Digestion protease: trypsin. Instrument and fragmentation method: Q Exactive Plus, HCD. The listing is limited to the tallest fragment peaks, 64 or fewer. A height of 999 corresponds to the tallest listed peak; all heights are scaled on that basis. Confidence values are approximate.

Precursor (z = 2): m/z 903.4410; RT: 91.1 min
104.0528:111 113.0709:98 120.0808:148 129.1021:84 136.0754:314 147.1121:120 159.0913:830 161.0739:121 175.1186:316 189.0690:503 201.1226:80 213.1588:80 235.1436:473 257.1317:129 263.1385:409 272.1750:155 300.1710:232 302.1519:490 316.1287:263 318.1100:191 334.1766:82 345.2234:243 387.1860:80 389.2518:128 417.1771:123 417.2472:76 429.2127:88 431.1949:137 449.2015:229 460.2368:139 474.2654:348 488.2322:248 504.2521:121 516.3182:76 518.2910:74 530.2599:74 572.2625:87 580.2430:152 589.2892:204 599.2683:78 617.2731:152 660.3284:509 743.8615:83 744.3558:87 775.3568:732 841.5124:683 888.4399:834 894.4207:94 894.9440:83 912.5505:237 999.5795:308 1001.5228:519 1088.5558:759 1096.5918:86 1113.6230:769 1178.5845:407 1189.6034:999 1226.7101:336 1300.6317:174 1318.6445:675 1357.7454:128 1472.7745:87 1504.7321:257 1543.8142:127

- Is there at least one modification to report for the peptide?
  No.

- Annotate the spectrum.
  m/z 104.0528: imm. M
m/z 159.0913: imm. W
m/z 161.0739: a2
m/z 175.1186: y1
m/z 189.0690: b2
m/z 201.1226: int(SL)
m/z 272.1750: int(LW-28)
m/z 300.1710: int(LW)
m/z 302.1519: b3
m/z 316.1287: int(WE)
m/z 345.2234: y3
m/z 417.1771: int(WET)
m/z 429.2127: int(LWE)
m/z 460.2368: a4
m/z 474.2654: y4
m/z 488.2322: b4
m/z 530.2599: int(LWET)
m/z 572.2625: y5-17
m/z 589.2892: y5
m/z 599.2683: b5-18
m/z 617.2731: b5
m/z 660.3284: y6
m/z 743.8615: y13-18(2+)
m/z 744.3558: y13-17(2+)
m/z 775.3568: y7
m/z 888.4399: y8
m/z 1001.5228: y9
m/z 1088.5558: y10
m/z 1189.6034: y11
m/z 1300.6317: y12-18
m/z 1318.6445: y12
m/z 1504.7321: y13

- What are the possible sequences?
  GMLWETSLLDADEGIR (0.99)
Another precursor seems to contribute: YVADMINSAPLLETLR (2+, m/z 903.48): b2 263.1385, b3 334.1766, y3 389.2518, b4 449.2015, y4 518.2910, b5 580.2430, y7 841.5124, y8 912.5505, y9 999.5795, y10 1113.6230, y11 1226.7101, y12 1357.7454, y13 1472.7745, y14 1543.8142